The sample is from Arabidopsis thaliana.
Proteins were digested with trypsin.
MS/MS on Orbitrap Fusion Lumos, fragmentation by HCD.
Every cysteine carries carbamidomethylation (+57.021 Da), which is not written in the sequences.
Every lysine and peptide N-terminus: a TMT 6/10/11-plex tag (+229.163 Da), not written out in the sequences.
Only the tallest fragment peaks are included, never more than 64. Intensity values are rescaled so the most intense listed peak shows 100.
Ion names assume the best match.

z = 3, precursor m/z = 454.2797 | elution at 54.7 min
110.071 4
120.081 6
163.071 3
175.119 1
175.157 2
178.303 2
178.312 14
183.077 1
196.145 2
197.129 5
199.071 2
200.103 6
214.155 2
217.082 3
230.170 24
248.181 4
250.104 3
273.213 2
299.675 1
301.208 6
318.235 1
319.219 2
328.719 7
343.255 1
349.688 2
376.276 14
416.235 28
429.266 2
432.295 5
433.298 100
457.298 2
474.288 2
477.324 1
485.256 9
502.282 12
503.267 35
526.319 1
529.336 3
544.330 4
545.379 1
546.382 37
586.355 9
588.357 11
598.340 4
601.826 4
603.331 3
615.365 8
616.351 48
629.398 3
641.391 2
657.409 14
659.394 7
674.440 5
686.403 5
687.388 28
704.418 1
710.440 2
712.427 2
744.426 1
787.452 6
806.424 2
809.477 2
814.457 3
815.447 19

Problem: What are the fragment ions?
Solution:
y1+ +K: 376.276
y2+ +G: 433.298
y3+ +L: 546.382
y4+ +Q: 674.440
b1+ +A: 301.208
b2+ +N(+0.98): 416.235
b3+ +S: 503.267
b4+ +L: 616.351
b5+ +A: 687.388
b6+ +Q: 815.447
y4-NH3+: 657.409
b3-H2O+: 485.256
b4-H2O+: 598.340
a1+: 273.213
a4+: 588.357
a5+: 659.394
a6+: 787.452
AQ internal: 200.103
cleaved tag: 230.170

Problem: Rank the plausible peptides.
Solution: AN(+0.98)SLAQLGK, probability 99%

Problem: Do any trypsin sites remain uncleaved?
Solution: No missed cleavages.

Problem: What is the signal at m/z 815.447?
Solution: That peak, m/z 815.447, is b6+: the first 6 residues (ANSLAQ), charge 1+.

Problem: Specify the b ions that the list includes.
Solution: b1, b2, b3, b4, b5 and b6.

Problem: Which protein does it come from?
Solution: Fructose-bisphosphate aldolase 1, chloroplastic (FBA1, Q9SJU4), residues 370 to 378 (shared; other genes: 4).